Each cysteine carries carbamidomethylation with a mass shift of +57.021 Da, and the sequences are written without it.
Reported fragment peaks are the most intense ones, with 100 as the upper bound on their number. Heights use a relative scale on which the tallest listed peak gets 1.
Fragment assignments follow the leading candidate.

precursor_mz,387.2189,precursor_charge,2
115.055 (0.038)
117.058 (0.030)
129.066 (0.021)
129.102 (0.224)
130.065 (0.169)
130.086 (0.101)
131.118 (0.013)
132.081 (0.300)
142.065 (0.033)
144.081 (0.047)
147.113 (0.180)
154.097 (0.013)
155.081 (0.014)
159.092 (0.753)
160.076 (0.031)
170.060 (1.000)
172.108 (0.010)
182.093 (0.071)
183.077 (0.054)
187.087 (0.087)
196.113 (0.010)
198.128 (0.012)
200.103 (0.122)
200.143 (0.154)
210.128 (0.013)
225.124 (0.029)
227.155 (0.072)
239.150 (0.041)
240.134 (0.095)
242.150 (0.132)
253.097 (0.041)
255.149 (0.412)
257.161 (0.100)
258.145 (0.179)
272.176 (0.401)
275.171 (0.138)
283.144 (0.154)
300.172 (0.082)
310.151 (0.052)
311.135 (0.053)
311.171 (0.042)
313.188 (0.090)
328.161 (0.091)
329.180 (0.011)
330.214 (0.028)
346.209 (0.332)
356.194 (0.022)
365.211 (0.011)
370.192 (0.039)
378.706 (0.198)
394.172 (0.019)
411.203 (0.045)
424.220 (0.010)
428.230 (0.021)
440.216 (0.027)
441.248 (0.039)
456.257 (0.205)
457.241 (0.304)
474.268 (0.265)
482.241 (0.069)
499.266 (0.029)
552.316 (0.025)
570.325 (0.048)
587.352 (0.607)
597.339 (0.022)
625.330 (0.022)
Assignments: {"159.092": "imm W", "587.352": "y5", "272.176": "a2", "346.209": "y3", "457.241": "y4-NH3", "474.268": "y4", "129.102": "y1-H2O", "456.257": "y4-H2O", "378.706": "parent-NH3++", "147.113": "y1", "258.145": "y2-NH3", "275.171": "y2", "242.150": "internal LQ", "200.103": "internal QA", "130.086": "y1-NH3", "257.161": "y2-H2O", "328.161": "internal QAQ", "313.188": "internal LQA", "300.172": "b2", "482.241": "b4-NH3", "570.325": "y5-NH3", "411.203": "b3-NH3", "441.248": "internal LQAQ", "499.266": "b4", "428.230": "b3", "329.180": "y3-NH3", "172.108": "internal QA-CO"}
Proposed peptide: WLQAQK, 99%
Modifications: none
Chemical formula: C36H56N10O9
Precursor error: +0.1 ppm
Explained intensity: 59%
Bond coverage: 5 of 5
Precursor neutral mass: 772.423 Da
Order taken from the database: none

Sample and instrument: Sample origin: Homo sapiens. Digestion was done with trypsin. Fragmentation was carried out by HCD.